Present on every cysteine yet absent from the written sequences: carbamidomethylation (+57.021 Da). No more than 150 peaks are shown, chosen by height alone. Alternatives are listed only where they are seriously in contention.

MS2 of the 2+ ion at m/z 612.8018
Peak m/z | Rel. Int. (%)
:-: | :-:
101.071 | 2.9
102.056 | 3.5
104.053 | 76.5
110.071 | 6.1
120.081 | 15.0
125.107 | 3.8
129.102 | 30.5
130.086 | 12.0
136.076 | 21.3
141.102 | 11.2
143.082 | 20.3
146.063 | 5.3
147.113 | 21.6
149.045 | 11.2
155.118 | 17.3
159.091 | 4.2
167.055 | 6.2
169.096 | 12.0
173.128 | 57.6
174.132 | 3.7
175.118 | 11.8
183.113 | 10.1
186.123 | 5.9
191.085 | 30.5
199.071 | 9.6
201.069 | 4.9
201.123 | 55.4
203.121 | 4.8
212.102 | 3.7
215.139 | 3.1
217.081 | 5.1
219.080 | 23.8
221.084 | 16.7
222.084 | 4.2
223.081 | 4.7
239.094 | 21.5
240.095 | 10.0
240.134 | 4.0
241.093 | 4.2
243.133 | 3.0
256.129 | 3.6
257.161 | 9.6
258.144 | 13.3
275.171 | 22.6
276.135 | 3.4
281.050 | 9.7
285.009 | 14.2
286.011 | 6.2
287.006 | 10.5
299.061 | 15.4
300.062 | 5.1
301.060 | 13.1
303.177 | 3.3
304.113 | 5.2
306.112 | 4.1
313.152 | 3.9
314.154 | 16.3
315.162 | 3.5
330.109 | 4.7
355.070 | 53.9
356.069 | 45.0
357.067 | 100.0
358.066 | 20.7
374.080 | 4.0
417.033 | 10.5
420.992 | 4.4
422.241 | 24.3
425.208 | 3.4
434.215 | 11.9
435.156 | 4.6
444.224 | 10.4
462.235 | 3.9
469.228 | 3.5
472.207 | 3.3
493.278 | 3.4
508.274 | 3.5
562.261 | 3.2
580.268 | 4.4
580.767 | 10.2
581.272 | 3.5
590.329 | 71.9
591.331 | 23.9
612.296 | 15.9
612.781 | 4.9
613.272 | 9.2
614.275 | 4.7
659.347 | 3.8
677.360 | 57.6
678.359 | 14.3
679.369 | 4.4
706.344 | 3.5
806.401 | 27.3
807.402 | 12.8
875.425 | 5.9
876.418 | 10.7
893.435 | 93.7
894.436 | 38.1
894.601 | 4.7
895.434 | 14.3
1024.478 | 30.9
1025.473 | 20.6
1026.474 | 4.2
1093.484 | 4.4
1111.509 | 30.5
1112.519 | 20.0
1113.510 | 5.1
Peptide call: LSMSESPAFQK
Reliability: 99%
Other possibilities: none
Modified residues: none | Chemical formula: C53H85N13O18S | Monoisotopic mass: 1223.5856 Da | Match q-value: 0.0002 | Stretches of unproven order: none
Interpreted peaks: 893.435 y(8), 104.053 imm M, 590.329 y(5), 173.128 a(2), 677.360 y(6), 201.123 b(2), 894.436 y(8) M+1, 1024.478 y(9), 129.102 y(1)-18, 191.085 internal-SM-28, 1111.509 y(10), 806.401 y(7), 422.241 y(3), 591.331 y(5) M+1, 219.080 internal-SM, 275.171 y(2), 147.113 y(1), 1025.473 y(9) M+1, 1112.519 y(10) M+1, 314.154 b(3)-18, 120.081 imm F, 678.359 y(6) M+1, 895.434 y(8) M+2, 258.144 y(2)-17, 807.402 y(7) M+1, 130.086 y(1)-17, 169.096 internal-PA, 141.102 internal-PA-28, 444.224 internal-PAFQ, 183.113 b(2)-18, 257.161 y(2)-18, 199.071 internal-SE-18, 875.425 y(8)-18, 304.113 internal-SES, 217.081 internal-SE, 201.069 internal-SM-18, 435.156 internal-SMSE, 679.369 y(6) M+2, 1026.474 y(9) M+2, 306.112 internal-SMS, 659.347 y(6)-18, 174.132 a(2) M+1, 256.129 internal-SPA, 102.056 imm E, 493.278 y(4), 276.135 internal-FQ, 101.071 imm Q

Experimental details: The enzyme used for digestion was trypsin. The mass spectrometer used was Q Exactive HF, with HCD as the fragmentation method.